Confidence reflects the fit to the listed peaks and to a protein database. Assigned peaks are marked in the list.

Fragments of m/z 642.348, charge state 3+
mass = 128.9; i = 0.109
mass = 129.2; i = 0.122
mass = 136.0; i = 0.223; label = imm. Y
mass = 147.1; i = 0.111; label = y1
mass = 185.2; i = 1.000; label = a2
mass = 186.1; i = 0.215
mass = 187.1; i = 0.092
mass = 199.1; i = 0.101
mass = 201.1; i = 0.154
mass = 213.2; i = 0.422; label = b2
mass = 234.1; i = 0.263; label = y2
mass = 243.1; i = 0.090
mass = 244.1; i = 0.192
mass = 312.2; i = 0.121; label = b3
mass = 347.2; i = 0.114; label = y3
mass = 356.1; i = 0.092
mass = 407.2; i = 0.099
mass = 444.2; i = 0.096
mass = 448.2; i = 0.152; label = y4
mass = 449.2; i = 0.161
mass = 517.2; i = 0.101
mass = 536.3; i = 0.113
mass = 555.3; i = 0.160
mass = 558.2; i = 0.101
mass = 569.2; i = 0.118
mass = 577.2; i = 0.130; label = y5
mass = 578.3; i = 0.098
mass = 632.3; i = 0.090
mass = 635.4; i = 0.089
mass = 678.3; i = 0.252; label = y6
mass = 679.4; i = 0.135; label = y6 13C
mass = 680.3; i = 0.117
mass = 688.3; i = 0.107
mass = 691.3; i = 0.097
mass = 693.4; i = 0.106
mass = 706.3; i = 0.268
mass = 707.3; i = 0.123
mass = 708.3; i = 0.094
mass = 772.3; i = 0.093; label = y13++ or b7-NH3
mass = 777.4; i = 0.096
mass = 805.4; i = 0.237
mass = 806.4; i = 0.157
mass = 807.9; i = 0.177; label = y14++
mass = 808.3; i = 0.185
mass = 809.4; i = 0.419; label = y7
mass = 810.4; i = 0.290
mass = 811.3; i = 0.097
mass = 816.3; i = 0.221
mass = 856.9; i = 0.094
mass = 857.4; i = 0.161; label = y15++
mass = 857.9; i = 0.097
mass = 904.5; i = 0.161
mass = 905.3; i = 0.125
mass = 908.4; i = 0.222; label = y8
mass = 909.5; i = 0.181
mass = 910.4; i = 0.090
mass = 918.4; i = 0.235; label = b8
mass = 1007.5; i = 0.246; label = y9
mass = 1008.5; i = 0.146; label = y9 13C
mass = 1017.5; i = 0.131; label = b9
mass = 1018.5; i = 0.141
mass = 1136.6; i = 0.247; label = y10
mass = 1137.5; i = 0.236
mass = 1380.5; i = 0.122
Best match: VIVAYDKEVVMTETLSK
Est. probability: 99%
PTMs: none
Explained intensity: 46%
Backbone bonds with an ion: 12 of 16
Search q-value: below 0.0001
Species: Trichodesmium erythraeum

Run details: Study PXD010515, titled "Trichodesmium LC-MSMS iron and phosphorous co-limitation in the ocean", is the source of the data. The sample originates from Trichodesmium erythraeum IMS101. The sample: strain: IMS101. Digestion was done with trypsin. Instrument = Orbitrap Fusion. The fragment scans are low resolution (about ±0.5 m/z).